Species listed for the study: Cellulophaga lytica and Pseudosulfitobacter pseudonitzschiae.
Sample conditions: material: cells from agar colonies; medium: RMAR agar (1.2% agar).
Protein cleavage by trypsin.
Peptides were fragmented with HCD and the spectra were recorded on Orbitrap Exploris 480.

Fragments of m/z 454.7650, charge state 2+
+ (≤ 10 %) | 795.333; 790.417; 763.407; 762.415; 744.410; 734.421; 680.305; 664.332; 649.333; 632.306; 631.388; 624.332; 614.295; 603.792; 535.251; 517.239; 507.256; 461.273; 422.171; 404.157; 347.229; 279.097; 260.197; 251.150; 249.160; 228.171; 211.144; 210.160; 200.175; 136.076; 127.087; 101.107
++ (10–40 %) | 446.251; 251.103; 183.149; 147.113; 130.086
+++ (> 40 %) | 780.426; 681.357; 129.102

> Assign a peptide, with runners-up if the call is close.
KVGYNSLK
ID confidence: 99%

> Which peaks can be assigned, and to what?
mz,ion
101.107,a1
129.102,y1-18
130.086,y1-17
136.076,immonium Y
147.113,y1
200.175,a2
210.160,b2-18
211.144,b2-17
228.171,b2
260.197,y2
347.229,y3
422.171,int(GYNS)
446.251,precursor-17^2
461.273,y4
624.332,y5
632.306,b6-17
649.333,b6
664.332,y6-17
681.357,y6
734.421,a7
744.410,b7-18
762.415,b7
780.426,y7